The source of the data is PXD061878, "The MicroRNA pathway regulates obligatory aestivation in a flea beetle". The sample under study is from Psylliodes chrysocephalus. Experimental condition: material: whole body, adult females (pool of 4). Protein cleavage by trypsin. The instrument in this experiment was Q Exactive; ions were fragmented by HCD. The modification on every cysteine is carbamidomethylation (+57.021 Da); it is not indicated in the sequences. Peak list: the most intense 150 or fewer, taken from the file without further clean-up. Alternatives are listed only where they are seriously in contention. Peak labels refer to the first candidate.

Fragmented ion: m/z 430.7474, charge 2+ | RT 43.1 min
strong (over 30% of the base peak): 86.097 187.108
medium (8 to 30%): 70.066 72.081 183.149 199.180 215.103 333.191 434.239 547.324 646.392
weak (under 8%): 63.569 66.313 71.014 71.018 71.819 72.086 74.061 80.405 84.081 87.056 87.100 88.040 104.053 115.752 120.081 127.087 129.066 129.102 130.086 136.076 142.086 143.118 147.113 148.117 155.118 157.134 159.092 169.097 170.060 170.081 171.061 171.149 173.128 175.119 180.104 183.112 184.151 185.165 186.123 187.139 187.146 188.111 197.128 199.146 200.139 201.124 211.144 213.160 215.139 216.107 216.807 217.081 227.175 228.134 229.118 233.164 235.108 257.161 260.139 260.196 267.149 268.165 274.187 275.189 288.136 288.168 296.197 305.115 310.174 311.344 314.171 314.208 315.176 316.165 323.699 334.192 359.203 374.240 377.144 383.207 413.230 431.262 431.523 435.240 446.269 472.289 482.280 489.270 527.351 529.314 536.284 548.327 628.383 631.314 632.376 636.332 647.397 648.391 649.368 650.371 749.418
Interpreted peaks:
147.113 y1
333.191 y2
434.239 y3
547.324 y4
646.392 y5
323.699 y5^2+
215.103 b2
314.171 b3
129.102 y1-H2O
130.086 y1-NH3
316.165 y2-NH3
529.314 y4-H2O
628.383 y5-H2O
88.040 a1
187.108 a2
171.149 internal-VV-CO
185.165 internal-VL-CO
187.146 internal-LT-CO
197.128 internal-LT-H2O
199.146 internal-VV
213.160 internal-VL
215.139 internal-LT
260.139 internal-TW-CO
288.136 internal-TW
296.197 internal-VLT-H2O
314.208 internal-VLT
72.081 V immonium
74.061 T immonium
84.081 K-NH3 immonium
86.097 L/I immonium
159.092 W immonium
87.100 L/I immonium 13C
148.117 y1 13C
188.111 a2 13C
216.107 b2 13C
315.176 b3 13C
334.192 y2 13C
435.240 y3 13C
548.327 y4 13C
647.397 y5 13C
Candidate: DVVLTWK (almost certain)
PTMs: none
Formula: C41H65N9O11
Calculated monoisotopic mass: 859.4804 Da
Precursor error: -0.1 ppm
Bonds covered: 5 of 6
Protein match: Ig-like domain-containing protein (PSYICH_LOCUS13804, A0A9P0GKQ7)
Taxon: Psylliodes chrysocephalus